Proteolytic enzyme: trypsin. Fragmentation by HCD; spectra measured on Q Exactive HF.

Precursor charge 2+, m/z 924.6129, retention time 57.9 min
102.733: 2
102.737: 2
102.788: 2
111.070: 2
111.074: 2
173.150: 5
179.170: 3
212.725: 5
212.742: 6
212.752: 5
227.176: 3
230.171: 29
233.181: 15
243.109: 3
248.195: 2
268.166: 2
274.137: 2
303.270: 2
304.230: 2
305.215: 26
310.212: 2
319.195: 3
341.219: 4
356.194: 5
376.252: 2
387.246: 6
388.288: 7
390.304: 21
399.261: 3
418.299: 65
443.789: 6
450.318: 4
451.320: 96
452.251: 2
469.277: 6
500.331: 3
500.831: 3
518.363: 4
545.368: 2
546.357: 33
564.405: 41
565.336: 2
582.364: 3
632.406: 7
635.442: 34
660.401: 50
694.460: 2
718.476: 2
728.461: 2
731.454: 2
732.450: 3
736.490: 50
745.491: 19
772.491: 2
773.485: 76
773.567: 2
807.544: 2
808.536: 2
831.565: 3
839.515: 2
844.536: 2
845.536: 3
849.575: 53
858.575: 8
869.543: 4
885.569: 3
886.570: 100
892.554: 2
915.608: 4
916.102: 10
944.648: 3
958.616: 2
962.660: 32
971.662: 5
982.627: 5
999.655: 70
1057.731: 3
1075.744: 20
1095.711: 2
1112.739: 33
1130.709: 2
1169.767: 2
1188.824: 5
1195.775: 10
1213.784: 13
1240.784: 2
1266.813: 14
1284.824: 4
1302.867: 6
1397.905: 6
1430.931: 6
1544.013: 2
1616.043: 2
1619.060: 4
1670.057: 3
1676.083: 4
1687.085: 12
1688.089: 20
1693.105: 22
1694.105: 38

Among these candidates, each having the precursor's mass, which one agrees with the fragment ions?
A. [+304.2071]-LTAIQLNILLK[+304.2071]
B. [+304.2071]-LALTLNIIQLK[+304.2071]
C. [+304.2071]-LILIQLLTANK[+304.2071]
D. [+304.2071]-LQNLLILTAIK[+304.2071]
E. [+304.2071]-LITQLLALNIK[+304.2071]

Answer: D
Looking at matched b and y ions, we get 6 for A, 6 for B, 4 for C, 20 for D and 6 for E.

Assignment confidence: 0.99
What each peak is: 886.570 -> b5, 451.320 -> y1, 773.485 -> b4, 999.655 -> b6, 418.299 -> b1, 849.575 -> y5, 736.490 -> y4, 660.401 -> b3, 564.405 -> y2, 635.442 -> y3, 546.357 -> b2, 1112.739 -> b7, 962.660 -> y6, 305.215 -> intact tag, 390.304 -> a1, 1075.744 -> y7, 745.491 -> a4, 1266.813 -> b9-18, 1213.784 -> b8, 1195.775 -> b8-18, 916.102 -> p-17(2+), 858.575 -> a5, 632.406 -> a3, 1397.905 -> b10, 1430.931 -> y10, 1302.867 -> y9, 469.277 -> internal QNLL, 356.194 -> internal QNL, 1188.824 -> y8, 982.627 -> b6-17, 971.662 -> a6, 869.543 -> b5-17, 341.219 -> internal NLL, 915.608 -> p-18(2+), 518.363 -> a2, 1284.824 -> b9, 399.261 -> internal ILTA, 227.176 -> internal LL, 1057.731 -> y7-18, 831.565 -> y5-18, 243.109 -> internal QN, 944.648 -> y6-18, 1095.711 -> b7-17, 718.476 -> y4-18